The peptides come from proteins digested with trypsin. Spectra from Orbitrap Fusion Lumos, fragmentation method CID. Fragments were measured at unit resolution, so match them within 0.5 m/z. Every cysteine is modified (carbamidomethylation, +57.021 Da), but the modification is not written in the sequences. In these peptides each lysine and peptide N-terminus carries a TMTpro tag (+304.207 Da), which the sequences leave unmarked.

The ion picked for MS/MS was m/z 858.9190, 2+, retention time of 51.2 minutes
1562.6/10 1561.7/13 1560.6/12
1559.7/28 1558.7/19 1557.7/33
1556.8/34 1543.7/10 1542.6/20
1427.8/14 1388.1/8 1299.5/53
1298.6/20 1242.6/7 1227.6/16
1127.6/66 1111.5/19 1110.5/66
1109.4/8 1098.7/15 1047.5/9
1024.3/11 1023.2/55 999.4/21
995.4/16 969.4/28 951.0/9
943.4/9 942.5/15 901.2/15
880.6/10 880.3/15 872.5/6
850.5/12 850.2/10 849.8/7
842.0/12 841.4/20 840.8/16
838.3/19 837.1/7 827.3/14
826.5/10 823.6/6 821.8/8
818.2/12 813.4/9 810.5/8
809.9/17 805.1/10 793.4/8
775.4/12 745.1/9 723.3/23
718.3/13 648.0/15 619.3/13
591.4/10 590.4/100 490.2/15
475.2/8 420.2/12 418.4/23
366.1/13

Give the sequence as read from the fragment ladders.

The precursor at m/z 858.9190, charge 2+, has a neutral mass of 1715.823 Da.

y series from the C-terminal end, starting value H2O + H+ (19.018):
y ion 490.2: +471.2 = a gap (residues unknown)
y ion 619.3: +129.1 = E
y ion 942.5: +323.2 = a gap consistent with C(+57.02) + Y, or H + W
y ion 999.4: +56.9 = G
y ion 1127.6: +128.2 = Q
y ion 1242.6: +115.0 = D
y ion 1299.5: +56.9 = G
Subtract the last y ion from the whole peptide (MH+): 417.3 = L/I with the terminal +304.21

b series, reading in from the N-terminus, initial value a proton (1.007):
b1 418.4: +417.4 = L/I with the terminal +304.21
b2 475.2: +56.8 = G
b3 590.4: +115.2 = D
b4 718.3: +127.9 = Q
b5 775.4: +57.1 = G
b6 872.5: +97.1 = P
b7 969.4: +96.9 = P
b8 1098.7: +129.3 = E
b9 1227.6: +128.9 = E
b10 1298.6: +71.0 = A
b11 1427.8: +129.2 = E
b12 1542.6: +114.8 = D
Difference between MH+ less water and the last b ion: 156.2 = R

The peptide comes out as LGDQGPPEEAEDR, calculated mass 1715.829 Da. Telling L from I takes more than these masses.

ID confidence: very strong
Fragment ions:
y4	490.2
y5	619.3
y8	942.5
y9	999.4
y10	1127.6
y11	1242.6
y12	1299.5
b1	418.4
b2	475.2
b3	590.4
b4	718.3
b5	775.4
b6	872.5
b7	969.4
b8	1098.7
b9	1227.6
b10	1298.6
b11	1427.8
b12	1542.6
y7-H2O	827.3
y10-H2O	1109.4
y10-NH3	1110.5
parent-H2O++	850.2
b3 13C	591.4
y8 13C	943.4
y10-NH3 13C	1111.5
b12 13C	1543.7